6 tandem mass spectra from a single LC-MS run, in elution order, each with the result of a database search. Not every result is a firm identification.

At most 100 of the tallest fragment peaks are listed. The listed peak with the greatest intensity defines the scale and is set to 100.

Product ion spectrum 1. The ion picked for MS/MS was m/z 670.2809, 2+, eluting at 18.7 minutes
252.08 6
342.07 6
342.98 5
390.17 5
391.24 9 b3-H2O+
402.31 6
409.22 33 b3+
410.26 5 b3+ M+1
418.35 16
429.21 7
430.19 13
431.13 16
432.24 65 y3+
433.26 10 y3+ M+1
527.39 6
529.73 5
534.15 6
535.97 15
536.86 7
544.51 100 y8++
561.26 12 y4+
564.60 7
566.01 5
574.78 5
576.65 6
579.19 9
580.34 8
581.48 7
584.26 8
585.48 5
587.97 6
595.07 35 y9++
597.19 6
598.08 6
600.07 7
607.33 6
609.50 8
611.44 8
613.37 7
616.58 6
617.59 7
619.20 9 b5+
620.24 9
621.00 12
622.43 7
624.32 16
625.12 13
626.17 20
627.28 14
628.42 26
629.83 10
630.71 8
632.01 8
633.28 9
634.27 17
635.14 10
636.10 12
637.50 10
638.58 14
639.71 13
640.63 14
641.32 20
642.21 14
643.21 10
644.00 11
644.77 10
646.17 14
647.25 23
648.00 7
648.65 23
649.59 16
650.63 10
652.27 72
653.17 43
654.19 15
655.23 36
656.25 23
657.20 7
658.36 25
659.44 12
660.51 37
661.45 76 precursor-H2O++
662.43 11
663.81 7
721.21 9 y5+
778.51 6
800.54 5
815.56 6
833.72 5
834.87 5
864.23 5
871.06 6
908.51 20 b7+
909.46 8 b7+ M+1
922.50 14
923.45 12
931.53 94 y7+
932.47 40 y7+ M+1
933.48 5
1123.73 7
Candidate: C[+47.9847]TRPIC[+57.0215]EPC[+57.0215]R - 85%
Mods: trioxidation on C1, carbamidomethylation on C6 and carbamidomethylation on C9; Intensity explained: 34%

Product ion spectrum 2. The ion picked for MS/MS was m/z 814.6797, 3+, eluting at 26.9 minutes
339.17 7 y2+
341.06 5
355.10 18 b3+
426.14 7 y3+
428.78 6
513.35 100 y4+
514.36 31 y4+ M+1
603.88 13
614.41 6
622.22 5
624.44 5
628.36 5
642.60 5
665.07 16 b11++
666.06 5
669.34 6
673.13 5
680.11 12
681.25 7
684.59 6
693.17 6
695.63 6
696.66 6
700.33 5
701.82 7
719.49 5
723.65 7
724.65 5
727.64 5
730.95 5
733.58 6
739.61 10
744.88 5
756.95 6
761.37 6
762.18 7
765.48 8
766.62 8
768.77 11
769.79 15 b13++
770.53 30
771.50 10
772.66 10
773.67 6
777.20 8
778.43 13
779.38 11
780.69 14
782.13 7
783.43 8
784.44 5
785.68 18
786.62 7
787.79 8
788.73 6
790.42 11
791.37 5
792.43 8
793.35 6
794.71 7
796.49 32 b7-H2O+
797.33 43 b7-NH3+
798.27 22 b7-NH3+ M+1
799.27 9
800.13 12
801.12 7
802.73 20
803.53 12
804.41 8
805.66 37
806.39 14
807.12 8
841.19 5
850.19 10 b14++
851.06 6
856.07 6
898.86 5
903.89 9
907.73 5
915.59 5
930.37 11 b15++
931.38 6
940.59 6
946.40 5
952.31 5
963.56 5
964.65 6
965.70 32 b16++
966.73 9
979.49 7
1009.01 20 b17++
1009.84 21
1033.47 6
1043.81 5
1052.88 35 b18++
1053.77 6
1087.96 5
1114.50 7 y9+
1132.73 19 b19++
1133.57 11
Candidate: RPTC[+57.0215]VISTC[+57.0215]PRPLC[+57.0215]C[+57.0215]ASSC[+57.0215]C[+57.0215] - 99%
Mods: carbamidomethylation on C4, carbamidomethylation on C9, carbamidomethylation on C14, carbamidomethylation on C15, carbamidomethylation on C19 and carbamidomethylation on C20; Intensity explained: 38%; Specificity: one end was not made by the enzyme

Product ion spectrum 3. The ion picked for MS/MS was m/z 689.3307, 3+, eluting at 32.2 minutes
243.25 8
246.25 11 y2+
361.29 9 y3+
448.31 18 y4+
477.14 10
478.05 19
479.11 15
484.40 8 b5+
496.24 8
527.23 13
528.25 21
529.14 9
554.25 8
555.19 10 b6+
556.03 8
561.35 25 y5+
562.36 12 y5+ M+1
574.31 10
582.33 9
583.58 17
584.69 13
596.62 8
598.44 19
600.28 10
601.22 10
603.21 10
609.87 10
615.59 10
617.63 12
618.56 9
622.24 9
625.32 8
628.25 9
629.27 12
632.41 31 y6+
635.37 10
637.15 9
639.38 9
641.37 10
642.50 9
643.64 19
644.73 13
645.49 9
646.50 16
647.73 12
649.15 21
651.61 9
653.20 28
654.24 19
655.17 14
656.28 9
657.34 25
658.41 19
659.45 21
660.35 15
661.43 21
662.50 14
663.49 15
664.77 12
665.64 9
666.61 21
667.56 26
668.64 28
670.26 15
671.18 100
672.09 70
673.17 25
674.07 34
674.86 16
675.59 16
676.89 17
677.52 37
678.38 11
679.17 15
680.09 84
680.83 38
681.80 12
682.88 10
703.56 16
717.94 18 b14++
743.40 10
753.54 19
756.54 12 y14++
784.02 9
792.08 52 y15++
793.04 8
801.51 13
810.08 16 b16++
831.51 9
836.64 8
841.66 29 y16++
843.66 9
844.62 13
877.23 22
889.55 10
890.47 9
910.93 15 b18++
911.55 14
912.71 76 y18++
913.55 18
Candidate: LEAAVAQSEQQGEAALSDAR + a sodium ion in place of a proton (+21.982 Da) (site open) - 90%

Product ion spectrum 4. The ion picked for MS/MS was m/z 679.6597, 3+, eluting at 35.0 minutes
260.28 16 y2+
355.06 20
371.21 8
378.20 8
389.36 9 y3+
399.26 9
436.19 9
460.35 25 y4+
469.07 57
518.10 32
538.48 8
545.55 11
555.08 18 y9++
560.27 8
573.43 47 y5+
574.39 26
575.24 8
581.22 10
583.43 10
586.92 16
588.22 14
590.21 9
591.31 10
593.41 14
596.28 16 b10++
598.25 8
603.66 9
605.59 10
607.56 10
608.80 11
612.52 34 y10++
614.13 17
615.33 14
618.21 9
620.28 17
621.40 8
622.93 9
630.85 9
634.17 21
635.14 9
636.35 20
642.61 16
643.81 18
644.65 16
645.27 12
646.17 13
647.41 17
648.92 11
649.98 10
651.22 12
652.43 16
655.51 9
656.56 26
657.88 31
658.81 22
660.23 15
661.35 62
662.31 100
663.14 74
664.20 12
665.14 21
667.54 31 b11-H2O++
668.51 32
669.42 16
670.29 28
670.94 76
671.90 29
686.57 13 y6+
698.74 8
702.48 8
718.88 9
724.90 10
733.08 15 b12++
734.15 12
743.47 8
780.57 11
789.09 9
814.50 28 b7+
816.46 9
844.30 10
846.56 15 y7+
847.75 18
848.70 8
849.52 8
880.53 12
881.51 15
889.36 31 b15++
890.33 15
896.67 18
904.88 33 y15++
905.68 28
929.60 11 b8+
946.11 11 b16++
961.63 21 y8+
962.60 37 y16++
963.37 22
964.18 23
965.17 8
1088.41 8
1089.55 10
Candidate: LDNSRDLN[+0.9840]M[+15.9949]DC[+57.0215]IIAEIK - 80%; alternatively LDN[+0.9840]SRDLNM[+15.9949]DC[+57.0215]IIAEIK - 15%
These differ only in where the modification sits.

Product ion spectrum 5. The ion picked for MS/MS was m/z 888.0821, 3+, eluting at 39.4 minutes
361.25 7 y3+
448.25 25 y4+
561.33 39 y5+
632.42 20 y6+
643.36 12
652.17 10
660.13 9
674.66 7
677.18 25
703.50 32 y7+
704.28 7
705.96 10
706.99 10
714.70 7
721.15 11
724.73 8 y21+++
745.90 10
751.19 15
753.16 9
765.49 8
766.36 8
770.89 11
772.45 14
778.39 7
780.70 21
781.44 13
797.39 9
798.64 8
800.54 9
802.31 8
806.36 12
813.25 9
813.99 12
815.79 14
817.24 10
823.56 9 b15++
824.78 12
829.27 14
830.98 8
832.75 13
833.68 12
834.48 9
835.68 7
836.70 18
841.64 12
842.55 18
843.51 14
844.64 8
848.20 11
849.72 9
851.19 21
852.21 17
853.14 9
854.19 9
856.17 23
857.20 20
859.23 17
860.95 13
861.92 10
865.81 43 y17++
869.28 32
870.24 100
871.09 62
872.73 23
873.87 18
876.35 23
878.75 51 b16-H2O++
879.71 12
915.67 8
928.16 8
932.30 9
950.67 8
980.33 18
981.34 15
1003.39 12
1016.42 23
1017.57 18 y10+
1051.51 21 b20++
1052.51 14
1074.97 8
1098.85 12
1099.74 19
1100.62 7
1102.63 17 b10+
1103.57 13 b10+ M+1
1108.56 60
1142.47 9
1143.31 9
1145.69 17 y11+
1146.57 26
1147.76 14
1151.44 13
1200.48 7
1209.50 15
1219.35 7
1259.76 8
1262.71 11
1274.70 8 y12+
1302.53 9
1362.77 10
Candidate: C[+57.0215]QN[+0.9840]SKLEAAVAQSEQQGEAALSDAR - 50%; alternatively C[+57.0215]Q[+0.9840]NSKLEAAVAQSEQQGEAALSDAR - 40%
These differ only in where the modification sits.

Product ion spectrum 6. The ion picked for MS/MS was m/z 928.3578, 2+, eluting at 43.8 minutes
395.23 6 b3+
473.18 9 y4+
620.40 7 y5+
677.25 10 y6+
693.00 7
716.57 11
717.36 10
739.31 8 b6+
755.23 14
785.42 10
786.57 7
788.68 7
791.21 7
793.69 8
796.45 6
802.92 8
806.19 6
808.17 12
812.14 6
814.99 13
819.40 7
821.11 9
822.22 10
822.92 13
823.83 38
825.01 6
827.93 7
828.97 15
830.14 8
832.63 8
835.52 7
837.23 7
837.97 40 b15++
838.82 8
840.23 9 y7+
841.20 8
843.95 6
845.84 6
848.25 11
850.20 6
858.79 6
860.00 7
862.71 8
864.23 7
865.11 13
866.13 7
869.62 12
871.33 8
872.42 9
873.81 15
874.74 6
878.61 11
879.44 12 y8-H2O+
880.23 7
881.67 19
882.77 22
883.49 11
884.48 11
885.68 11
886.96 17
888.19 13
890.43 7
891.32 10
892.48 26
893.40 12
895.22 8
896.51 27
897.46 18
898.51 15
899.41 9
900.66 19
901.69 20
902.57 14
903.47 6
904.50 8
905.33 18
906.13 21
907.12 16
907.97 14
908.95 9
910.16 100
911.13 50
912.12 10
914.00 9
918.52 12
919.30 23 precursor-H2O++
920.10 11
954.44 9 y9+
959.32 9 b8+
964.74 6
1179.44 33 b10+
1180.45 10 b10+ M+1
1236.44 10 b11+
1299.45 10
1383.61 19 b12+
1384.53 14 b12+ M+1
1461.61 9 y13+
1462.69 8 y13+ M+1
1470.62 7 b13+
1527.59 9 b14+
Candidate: SC[+47.9847]RPSC[+57.0215]YGGYGFSGFY - 85%
Mods: trioxidation on C2 and carbamidomethylation on C6; Intensity explained: 20%; From protein: Keratin-associated protein 19-5 (KRTAP19-5, Q3LI72); Protein's organism: Homo sapiens

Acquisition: Sample: Homo sapiens. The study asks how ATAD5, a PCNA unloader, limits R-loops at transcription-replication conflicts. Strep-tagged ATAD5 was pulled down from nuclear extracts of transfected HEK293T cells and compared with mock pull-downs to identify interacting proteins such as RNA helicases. Sample details: strain: HEK293T; material: nuclear extract; extract: Strep-Tactin pull-down. The protease here was trypsin. Peptides were fragmented with CID and the spectra were recorded on Orbitrap Fusion Lumos. Fragment tolerance: 0.5 m/z.